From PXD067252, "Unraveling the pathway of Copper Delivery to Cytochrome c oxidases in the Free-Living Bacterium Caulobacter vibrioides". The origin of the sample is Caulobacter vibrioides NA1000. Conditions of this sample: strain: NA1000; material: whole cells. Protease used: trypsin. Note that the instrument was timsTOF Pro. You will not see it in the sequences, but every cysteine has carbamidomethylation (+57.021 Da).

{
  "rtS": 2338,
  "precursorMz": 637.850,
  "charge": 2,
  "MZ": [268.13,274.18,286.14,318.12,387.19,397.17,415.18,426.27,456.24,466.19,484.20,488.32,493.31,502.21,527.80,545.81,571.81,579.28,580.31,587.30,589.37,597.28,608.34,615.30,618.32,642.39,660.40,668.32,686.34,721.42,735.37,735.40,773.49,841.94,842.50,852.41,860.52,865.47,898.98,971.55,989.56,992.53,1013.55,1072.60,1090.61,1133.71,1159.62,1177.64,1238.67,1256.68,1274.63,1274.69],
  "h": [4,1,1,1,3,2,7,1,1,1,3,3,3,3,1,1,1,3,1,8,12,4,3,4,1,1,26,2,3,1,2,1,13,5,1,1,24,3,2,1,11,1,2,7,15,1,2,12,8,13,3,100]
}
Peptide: PSTESLATTLVR
Confidence: high
Chemical formula: C54H95N15O20 | Calculated mass: 1273.6878 Da | Matched intensity: 81% | Bonds covered: 9 of 11 | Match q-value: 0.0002 | Protein's organism: Caulobacter vibrioides | Measured neutral mass: 1273.685 Da | Specificity: one end was not made by the enzyme | Residues whose order the peaks leave open: T9-L10, V11-R12
What each peak is:
  274.18 y2 +VR
  488.32 y4 +TL
  589.37 y5 +T
  660.40 y6 +A
  773.49 y7 +L
  860.52 y8 +S
  989.56 y9 +E
  1090.61 y10 +T
  545.81 y10^2
  1177.64 y11 +S
  286.14 b3 +PST
  415.18 b4 +E
  502.21 b5 +S
  615.30 b6 +L
  686.34 b7 +A
  642.39 y6-18
  842.50 y8-18
  971.55 y9-18
  1072.60 y10-18
  1159.62 y11-18
  580.31 y11-18^2
  268.13 b3-18
  397.17 b4-18
  484.20 b5-18
  597.28 b6-18
  668.32 b7-18
  587.30 a6
  1274.69 precursor